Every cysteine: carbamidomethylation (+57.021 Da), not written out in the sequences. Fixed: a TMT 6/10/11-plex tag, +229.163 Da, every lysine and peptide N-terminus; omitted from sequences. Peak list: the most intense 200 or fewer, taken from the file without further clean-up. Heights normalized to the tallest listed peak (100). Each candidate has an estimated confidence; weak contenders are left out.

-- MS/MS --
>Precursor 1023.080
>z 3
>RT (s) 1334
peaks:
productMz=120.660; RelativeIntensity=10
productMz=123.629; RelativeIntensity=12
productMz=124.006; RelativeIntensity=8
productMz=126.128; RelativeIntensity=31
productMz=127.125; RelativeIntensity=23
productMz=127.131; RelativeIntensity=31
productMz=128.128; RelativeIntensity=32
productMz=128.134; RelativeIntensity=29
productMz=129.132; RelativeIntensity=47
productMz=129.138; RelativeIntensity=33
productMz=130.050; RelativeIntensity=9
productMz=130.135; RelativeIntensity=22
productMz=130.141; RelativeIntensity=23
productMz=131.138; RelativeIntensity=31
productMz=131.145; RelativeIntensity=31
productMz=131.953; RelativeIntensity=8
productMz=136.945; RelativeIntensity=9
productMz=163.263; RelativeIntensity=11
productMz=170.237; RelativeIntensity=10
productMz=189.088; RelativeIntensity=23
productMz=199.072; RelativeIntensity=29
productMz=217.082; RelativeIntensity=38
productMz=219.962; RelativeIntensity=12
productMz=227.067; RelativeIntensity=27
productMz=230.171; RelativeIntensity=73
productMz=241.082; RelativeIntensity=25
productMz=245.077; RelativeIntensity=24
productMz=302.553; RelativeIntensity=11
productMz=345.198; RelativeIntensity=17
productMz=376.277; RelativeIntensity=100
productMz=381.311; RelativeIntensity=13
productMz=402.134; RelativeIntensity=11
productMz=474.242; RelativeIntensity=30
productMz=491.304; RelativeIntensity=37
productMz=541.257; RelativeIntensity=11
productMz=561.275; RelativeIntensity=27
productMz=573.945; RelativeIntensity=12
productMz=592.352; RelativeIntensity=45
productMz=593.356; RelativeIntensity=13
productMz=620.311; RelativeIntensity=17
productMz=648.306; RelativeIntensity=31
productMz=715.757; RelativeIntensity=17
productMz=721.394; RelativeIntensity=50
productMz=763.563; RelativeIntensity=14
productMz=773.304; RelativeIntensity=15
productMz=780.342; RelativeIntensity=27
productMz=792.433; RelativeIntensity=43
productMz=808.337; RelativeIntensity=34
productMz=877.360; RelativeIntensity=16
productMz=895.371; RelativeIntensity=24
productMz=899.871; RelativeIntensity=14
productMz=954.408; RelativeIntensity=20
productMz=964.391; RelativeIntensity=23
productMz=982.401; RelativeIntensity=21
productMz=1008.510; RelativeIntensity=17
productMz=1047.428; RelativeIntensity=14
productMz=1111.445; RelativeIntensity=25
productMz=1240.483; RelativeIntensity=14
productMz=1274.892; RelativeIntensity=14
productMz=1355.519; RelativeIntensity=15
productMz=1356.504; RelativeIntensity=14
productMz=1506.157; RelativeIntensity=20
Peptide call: DESSCSSEEDEEDDSESEAETDK
Posterior probability: 0.99
Molecular formula: C112[13C]8H185N27[15N]2O62S
Theoretical neutral mass: 3066.2145 Da
Bond coverage: 16 of 22
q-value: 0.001
Organism: Rattus norvegicus
Precursor neutral mass: 3066.218 Da
Order taken from the database: E11-E16, S17-E18
Peak labels: 376.277 y1+; 491.304 y2+; 592.352 y3+; 721.394 y4+; 792.433 y5+; 1008.510 y7+; 345.198 b1+; 474.242 b2+; 561.275 b3+; 648.306 b4+; 808.337 b5+; 895.371 b6+; 982.401 b7+; 1111.445 b8+; 1240.483 b9+; 1355.519 b10+; 877.360 b6-H2O+; 964.391 b7-H2O+; 620.311 a4+; 780.342 a5+; 954.408 a7+; 189.088 internal ES-CO; 199.072 internal ES-H2O; 217.082 internal ES; 227.067 internal ED-H2O; 245.077 internal ED; 230.171 tag ion; 126.128 reporter ion; 127.125 reporter ion; 127.131 reporter ion; 128.128 reporter ion; 128.134 reporter ion; 129.132 reporter ion; 129.138 reporter ion; 130.135 reporter ion; 130.141 reporter ion; 131.138 reporter ion; 131.145 reporter ion; 593.356 y3+ 13C

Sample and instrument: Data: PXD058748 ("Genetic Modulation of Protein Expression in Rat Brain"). The sample was taken from Rattus norvegicus. The protein sample was treated with trypsin for digestion. The spectra come from Orbitrap Fusion, and fragmentation was by HCD.